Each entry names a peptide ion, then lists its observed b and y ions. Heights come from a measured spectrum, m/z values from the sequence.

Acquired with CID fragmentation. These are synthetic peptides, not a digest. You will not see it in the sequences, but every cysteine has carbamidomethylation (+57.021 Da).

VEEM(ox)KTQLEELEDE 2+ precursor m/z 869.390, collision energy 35
1509.662 <6> (y12+) | 1475.693 <12> (b12+) | 1380.620 <9> (y11+) | 1346.651 <53> (b11+)
1233.567 <82> (b10+) | 1105.490 <49> (y9+) | 1104.524 <94> (b9+) | 1004.442 <15> (y8+)
975.482 <84> (b8+) | 876.383 <12> (y7+) | 862.398 <2> (b7+) | 819.856 <4> (y13++)
795.864 <100> (b13++) | 763.299 <42> (y6+) | 755.335 <32> (y12++) | 738.350 <59> (b12++)
734.339 <20> (b6+) | 690.814 <3> (y11++) | 673.829 <33> (b11++) | 634.257 <41> (y5+)
633.291 <18> (b5+) | 617.287 <28> (b10++) | 552.766 <3> (b9++) | 505.196 <34> (b4+)
488.244 <3> (b8++) | 392.130 <13> (y3+) | 358.161 <12> (b3+) | 263.087 <9> (y2+)

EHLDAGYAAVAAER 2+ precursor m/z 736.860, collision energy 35
1298.601 <5> (b13+) | 1206.611 <61> (y12+) | 1169.559 <6> (b12+) | 1098.521 <7> (b11+)
1093.527 <68> (y11+) | 1027.484 <15> (b10+) | 978.500 <46> (y10+) | 928.416 <13> (b9+)
907.463 <100> (y9+) | 857.379 <14> (b8+) | 850.442 <30> (y8+) | 786.342 <18> (b7+)
687.378 <64> (y7+) | 672.339 <42> (y13++) | 649.804 <14> (b13++) | 623.278 <17> (b6+)
616.341 <35> (y6+) | 585.283 <4> (b12++) | 566.257 <27> (b5+) | 547.267 <4> (y11++)
545.304 <25> (y5+) | 514.246 <2> (b10++) | 495.220 <12> (b4+) | 489.754 <4> (y10++)
464.712 <3> (b9++) | 446.236 <40> (y4+) | 429.193 <3> (b8++) | 425.725 <5> (y8++)
393.674 <2> (b7++) | 380.193 <25> (b3+) | 375.199 <14> (y3+) | 344.193 <2> (y7++)
304.162 <11> (y2+) | 267.109 <18> (b2+)

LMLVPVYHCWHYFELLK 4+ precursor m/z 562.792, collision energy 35
896.437 <100> (y13++) | 712.358 <38> (y16+++) | 245.132 <29> (b2+)